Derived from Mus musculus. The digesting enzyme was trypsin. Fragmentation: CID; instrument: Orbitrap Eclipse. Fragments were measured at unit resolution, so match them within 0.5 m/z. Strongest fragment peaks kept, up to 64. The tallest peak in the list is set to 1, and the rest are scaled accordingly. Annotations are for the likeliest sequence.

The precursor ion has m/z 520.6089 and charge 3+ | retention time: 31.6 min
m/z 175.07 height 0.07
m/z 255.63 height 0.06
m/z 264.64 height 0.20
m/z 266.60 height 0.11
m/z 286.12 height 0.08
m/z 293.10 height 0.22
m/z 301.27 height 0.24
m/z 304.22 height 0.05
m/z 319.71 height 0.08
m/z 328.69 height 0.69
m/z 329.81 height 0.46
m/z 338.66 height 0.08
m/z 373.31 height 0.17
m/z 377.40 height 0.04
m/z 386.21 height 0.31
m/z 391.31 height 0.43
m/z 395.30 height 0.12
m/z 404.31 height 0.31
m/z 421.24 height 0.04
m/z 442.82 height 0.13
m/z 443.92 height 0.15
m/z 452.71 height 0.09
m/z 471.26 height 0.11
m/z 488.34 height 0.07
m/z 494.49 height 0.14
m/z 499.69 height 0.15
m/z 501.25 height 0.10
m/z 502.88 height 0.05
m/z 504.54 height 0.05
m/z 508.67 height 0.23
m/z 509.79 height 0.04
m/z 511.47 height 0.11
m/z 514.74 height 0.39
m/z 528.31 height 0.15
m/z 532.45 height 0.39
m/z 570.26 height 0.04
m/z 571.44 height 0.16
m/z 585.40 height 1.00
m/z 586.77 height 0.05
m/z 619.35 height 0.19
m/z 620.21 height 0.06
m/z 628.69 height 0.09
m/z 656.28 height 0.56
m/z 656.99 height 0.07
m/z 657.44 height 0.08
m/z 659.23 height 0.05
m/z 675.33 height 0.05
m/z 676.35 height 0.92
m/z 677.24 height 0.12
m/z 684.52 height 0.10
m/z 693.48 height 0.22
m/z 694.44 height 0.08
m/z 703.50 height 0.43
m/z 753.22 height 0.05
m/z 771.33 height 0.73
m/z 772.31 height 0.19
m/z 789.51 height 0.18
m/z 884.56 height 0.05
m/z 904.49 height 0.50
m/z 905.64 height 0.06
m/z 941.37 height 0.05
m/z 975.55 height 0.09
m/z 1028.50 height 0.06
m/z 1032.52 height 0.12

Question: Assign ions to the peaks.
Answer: 175.07 -> y(1) +R, 304.22 -> y(2) +E, 391.31 -> y(3) +S, 528.31 -> y(4) +H, 264.64 -> y(4)^2, 293.10 -> y(5)^2 +G, 656.28 -> y(6) +A, 328.69 -> y(6)^2, 771.33 -> y(7) +D, 386.21 -> y(7)^2, 884.56 -> y(8) +L, 442.82 -> y(8)^2, 941.37 -> y(9) +G, 471.26 -> y(9)^2, 1028.50 -> y(10) +S, 404.31 -> b(1) +(+304.21)-V, 532.45 -> b(2) +Q, 619.35 -> b(3) +S, 676.35 -> b(4) +G, 789.51 -> b(5) +L, 395.30 -> b(5)^2, 904.49 -> b(6) +D, 452.71 -> b(6)^2, 975.55 -> b(7) +A, 488.34 -> b(7)^2, 1032.52 -> b(8) +G, 628.69 -> b(10)^2 +HS, 693.48 -> b(11)^2 +E, 286.12 -> y(2)-H2O, 373.31 -> y(3)-H2O, 319.71 -> y(6)-H2O^2, 443.92 -> b(6)-H2O^2, 684.52 -> b(11)-H2O^2, 585.40 -> b(9)^2 or y(5), 620.21 -> b(3) iso1, 677.24 -> b(4) iso1, 772.31 -> y(7) iso1, 905.64 -> b(6) iso1

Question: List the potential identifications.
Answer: (+304.21)-VQSGLDAGHSER
Conf.: 0.99

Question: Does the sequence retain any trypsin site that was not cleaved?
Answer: No, none.

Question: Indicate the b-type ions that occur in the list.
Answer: b1, b2, b3, b4, b5, b6, b7, b8, b10 and b11.

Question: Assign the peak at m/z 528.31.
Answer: m/z 528.31: y(4), the last 4 residues (HSER), charge 1+.

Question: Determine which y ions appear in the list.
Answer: y1, y2, y3, y4, y5, y6, y7, y8, y9 and y10.